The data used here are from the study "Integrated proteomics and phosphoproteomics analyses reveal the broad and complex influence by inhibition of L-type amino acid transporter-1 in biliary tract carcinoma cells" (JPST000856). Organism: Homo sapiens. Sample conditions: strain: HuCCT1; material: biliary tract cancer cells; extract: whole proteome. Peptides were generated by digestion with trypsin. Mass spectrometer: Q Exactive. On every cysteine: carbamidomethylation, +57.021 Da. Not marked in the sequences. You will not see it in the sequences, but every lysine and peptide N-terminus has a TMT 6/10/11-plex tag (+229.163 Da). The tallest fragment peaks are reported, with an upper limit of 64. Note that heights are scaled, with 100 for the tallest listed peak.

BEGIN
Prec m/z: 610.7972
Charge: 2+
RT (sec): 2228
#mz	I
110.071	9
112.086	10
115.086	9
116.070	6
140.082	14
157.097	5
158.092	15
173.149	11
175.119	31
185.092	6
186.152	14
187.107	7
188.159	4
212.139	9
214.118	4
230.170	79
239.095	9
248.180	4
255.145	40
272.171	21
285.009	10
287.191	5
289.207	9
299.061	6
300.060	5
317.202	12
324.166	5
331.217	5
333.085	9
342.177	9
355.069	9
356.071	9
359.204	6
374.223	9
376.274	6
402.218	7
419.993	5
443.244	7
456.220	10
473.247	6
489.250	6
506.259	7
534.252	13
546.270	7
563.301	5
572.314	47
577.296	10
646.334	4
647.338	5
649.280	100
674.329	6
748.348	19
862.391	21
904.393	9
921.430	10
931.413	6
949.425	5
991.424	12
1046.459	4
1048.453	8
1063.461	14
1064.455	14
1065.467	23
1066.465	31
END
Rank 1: SGCDVNSPR - 0.99
Elemental formula: C45[13C]4H82N15[15N]O18S; Calculated monoisotopic mass: 1219.5818 Da; Precursor error: -1.6 ppm; Matched intensity: 62%; Bonds covered: 8 of 8; Protein: Rabankyrin-5 (ANKFY1, Q9P2R3)
Peak assignments:
649.280 b4
230.170 cleaved tag
572.314 y5
255.145 y2-NH3
175.119 y1
272.171 y2
862.391 b6
748.348 b5
158.092 y1-NH3
534.252 b3
317.202 b1
112.086 Imm-R-NH3
456.220 y4-NH3
921.430 a7
904.393 y8
333.085 internal GCD
342.177 y3-NH3
289.207 a1
374.223 b2
506.259 a3
185.092 internal SP
473.247 y4
931.413 b7-H2O
359.204 y3
157.097 internal SP-CO
949.425 b7
214.118 internal VN